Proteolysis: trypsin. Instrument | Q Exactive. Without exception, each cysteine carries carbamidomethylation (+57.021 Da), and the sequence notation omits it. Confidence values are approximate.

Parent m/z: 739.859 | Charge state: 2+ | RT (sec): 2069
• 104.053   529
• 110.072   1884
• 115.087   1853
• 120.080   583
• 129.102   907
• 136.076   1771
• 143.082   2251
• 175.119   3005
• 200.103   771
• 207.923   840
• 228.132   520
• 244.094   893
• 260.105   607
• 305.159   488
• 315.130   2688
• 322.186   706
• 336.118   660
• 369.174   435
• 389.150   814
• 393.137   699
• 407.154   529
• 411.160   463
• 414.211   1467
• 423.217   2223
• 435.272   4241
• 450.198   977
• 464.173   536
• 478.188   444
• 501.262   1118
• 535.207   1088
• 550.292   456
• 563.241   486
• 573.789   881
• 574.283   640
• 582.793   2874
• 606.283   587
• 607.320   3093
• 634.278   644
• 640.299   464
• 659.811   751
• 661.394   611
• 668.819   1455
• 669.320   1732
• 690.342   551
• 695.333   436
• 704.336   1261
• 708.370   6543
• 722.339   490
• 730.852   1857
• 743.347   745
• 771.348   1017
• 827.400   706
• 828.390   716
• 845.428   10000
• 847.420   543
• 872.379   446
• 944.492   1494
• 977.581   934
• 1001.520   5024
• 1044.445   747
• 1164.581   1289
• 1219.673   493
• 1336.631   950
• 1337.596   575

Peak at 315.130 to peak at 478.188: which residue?
A gap of 163.058 fits tyrosine (Y), residue mass 163.063.

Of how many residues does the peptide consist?
A total of 14 residues.

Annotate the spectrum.
y1 +R 175.12; y2 +F 322.19; y3 +I 435.27; y4 +D 550.29; y5 +G 607.32; y6 +T 708.37; y7 +H 845.43; y7²⁺ 423.22; y8 +V 944.49; y9 +G 1001.52; y9²⁺ 501.26; y10 +Y 1164.58; y10²⁺ 582.79; y12 +GD 1336.63; y12²⁺ 668.82; y13²⁺ +A 704.34; b2 +AA 143.08; b3 +G 200.10; b4 +D 315.13; b5 +Y 478.19; b7 +GV 634.28; b8 +H 771.35; b11 +TGD 1044.45; y2-NH3 305.16; y7-H2O²⁺ 414.21; y10-H2O²⁺ 573.79; y10-NH3²⁺ 574.28; y12-H2O²⁺ 659.81; y13-H2O²⁺ 695.33; a2 115.09; a5 450.20; a8 743.35; p-H2O²⁺ 730.85; int AGD 244.09; int GDY 336.12; int AGDY 407.15; int HTGD 411.16; Imm-H 110.07; Imm-F 120.08; Imm-Y 136.08; y12²⁺+i 669.32

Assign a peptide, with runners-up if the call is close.
AAGDYGVHTGDIFR
P(correct): 0.99

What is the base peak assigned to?
The annotation at m/z 845.428 is y7, which stands for the last 7 residues (HTGDIFR), charge 1+.

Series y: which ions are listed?
y1, y2, y3, y4, y5, y6, y7, y8, y9, y10, y12 and y13.

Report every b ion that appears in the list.
b2, b3, b4, b5, b7, b8 and b11.

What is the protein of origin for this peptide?
ADP-ribose pyrophosphatase (VL15_05785, A0A081VDU2, Burkholderia cepacia), residues 163 to 176 (not unique: other genes encoding it, 4).